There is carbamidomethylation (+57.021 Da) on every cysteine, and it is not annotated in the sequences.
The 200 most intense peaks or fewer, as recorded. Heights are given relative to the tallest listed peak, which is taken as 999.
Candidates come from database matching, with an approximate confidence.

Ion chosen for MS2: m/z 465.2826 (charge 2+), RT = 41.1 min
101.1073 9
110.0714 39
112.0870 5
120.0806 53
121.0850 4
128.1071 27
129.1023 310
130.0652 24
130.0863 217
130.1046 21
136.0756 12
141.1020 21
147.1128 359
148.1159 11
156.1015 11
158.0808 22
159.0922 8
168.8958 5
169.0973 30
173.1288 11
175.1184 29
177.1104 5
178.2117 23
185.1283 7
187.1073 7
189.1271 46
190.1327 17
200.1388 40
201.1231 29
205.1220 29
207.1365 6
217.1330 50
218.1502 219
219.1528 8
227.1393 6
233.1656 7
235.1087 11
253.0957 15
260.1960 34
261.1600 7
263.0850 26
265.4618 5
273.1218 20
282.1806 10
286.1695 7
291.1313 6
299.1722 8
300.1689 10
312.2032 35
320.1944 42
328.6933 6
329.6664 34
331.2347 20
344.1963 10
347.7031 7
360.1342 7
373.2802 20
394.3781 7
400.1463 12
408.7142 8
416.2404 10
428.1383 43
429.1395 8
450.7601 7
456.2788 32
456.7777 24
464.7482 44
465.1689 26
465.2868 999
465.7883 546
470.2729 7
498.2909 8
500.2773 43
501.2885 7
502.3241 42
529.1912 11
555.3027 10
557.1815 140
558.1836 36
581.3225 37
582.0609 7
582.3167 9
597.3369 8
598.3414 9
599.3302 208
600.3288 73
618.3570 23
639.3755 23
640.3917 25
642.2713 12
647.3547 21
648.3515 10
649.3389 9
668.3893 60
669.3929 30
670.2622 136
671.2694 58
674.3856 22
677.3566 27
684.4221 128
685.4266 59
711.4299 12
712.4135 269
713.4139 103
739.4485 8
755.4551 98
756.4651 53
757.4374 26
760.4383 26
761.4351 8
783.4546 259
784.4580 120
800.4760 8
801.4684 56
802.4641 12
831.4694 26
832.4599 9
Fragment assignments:
- y1 +K, 147.1128
- y2 +A, 218.1502
- y3 +I, 331.2347
- y5 +WT, 618.3570
- b1 +[+42.0106]-L, 156.1015
- b2 +R, 312.2032
- b4 +WT, 599.3302
- b4^2, 300.1689
- b5 +I, 712.4135
- b6 +A, 783.4546
- y1-H2O, 129.1023
- y1-NH3, 130.0863
- y2-H2O, 200.1388
- y2-NH3, 201.1231
- y6-NH3, 757.4374
- b4-H2O, 581.3225
- b5-H2O^2, 347.7031
- a1, 128.1071
- a5, 684.4221
- a6, 755.4551
- precursor-H2O^2, 456.2788
- internal-IA, 185.1283
- imm. K, 101.1073
- imm. R-NH3, 112.0870
- imm. W, 159.0922
- y1-H2O M+1, 130.1046
- y1 M+1, 148.1159
- y2 M+1, 219.1528
- precursor-H2O^2 M+1, 456.7777
- b4 M+1, 600.3288
- a5 M+1, 685.4266
- b5 M+1, 713.4139
- a6 M+1, 756.4651
- b6 M+1, 784.4580
Peptide call: [+42.0106]-LRWTIAK - 0.85
PTMs: acetylation on the N-terminus
Chemical formula: C44H72N12O10
Monoisotopic mass: 928.5494 Da
Error: +1.3 ppm
Measured neutral mass: 928.551 Da
Order taken from the database: W3-T4

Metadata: Experimental condition: run type: standard; material: synthetic tryptic peptide pool. Acquisition: HCD on Orbitrap Fusion ETD. Material: synthetic peptides.